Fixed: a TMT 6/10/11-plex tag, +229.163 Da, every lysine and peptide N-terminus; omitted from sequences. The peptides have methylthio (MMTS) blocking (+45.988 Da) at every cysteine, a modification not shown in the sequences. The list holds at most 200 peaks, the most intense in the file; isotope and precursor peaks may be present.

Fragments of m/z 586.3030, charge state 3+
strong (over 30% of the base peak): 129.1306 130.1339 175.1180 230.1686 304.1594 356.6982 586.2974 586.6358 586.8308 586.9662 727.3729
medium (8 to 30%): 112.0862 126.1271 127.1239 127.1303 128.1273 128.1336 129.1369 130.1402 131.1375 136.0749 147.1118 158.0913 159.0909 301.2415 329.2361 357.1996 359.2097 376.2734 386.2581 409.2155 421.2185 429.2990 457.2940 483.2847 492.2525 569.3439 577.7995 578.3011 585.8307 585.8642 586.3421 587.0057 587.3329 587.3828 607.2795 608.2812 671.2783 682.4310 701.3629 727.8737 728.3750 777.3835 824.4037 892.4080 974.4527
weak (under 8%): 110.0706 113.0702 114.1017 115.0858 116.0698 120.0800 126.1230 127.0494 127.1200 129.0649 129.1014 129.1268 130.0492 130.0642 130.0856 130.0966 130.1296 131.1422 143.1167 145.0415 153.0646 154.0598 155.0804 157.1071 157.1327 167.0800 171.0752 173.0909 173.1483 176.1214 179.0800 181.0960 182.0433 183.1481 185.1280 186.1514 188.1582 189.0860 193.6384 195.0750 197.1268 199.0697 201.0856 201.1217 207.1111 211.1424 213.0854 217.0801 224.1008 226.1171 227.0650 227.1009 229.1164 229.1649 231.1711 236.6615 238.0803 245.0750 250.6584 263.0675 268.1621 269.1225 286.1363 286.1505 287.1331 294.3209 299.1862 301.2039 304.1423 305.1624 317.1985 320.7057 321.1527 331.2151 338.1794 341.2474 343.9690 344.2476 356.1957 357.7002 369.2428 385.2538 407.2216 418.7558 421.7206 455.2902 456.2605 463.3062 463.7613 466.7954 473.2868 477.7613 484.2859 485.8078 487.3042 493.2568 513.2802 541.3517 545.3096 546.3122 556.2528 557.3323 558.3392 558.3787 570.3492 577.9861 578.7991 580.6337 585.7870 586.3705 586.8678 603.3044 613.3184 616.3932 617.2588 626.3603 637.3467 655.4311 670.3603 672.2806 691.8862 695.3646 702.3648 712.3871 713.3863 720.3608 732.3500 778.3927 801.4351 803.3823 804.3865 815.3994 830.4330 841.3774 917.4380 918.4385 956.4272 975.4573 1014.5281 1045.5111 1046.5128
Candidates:
#1 RNPDELAEALDER (confidence 99%)
Modifications: only the fixed ones | Molecular formula: C70[13C]4H122N21[15N]O27 | Neutral mass: 1755.887 Da | Residues the ladder does not order: L10-D11
Labelled peaks: Imm-R-17 = 112.0862, tag reporter = 126.1230, tag reporter = 126.1271, tag reporter = 127.1200, tag reporter = 127.1239, tag reporter = 127.1303, tag reporter = 128.1273, tag reporter = 128.1336, tag reporter = 129.1268, tag reporter = 129.1306, tag reporter = 129.1369, tag reporter = 130.1296, tag reporter = 130.1339, tag reporter = 130.1402, tag reporter = 131.1375, tag reporter = 131.1422, y1-18 = 157.1071, y1-17 = 158.0913, y1 = 175.1180, y1 13C = 176.1214, b1^2+ = 193.6384, whole tag = 230.1686, whole tag 13C = 231.1711, b2^2+ = 250.6584, y2-18 = 286.1505, y2-17 = 287.1331, b3^2+ = 299.1862, y2 = 304.1594, y2 13C = 305.1624, b4^2+ = 356.6982, b4^2+ 13C = 357.1996, b4^2+ 13C2 = 357.7002, b5^2+ = 421.2185, b5^2+ 13C = 421.7206, b6^2+ = 477.7613, b2-17 = 483.2847, b2-17 13C = 484.2859, b7^2+ = 513.2802, b8^2+ = 577.7995, b8^2+ 13C = 578.3011, b8^2+ 13C2 = 578.7991, precursor^3+ = 586.2974, precursor^3+ 13C = 586.6358, precursor^3+ 13C2 = 586.9662, y5 = 603.3044, b9^2+ = 613.3184, b4-17 = 695.3646, b4 = 712.3871, b4 13C = 713.3863, b11^2+ = 727.3729, b11^2+ 13C = 727.8737, b11^2+ 13C2 = 728.3750, y6 = 732.3500, y7 = 803.3823, y7 13C = 804.3865, b5-17 = 824.4037, y9 = 1045.5111, y9 13C = 1046.5128
Likely co-fragmented peptide: VGAEDTDGIDM[+15.9949]AYR [z=3] - y2 = 338.1794, b2 = 386.2581, y3 = 409.2155, b3 = 457.2940, y4 = 556.2528, y5 = 671.2783, b5 = 701.3629, y7 = 841.3774, b7 = 917.4380, b8 = 974.4527

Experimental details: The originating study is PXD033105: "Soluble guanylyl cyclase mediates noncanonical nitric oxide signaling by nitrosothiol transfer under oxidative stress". The study's record names Mus musculus and Rattus norvegicus. The study asks how soluble guanylyl cyclase (GC1) alpha subunit transfers nitrosothiols to other proteins (transnitrosation) under oxidative stress, including to oxidized thioredoxin 1 and RhoA. Cysteine S-nitrosation targets were identified by TMT-labelled quantitative proteomics with biotin-switch enrichment of modified peptides. The enzyme used for digestion was trypsin. Instrument for these spectra: Q Exactive HF.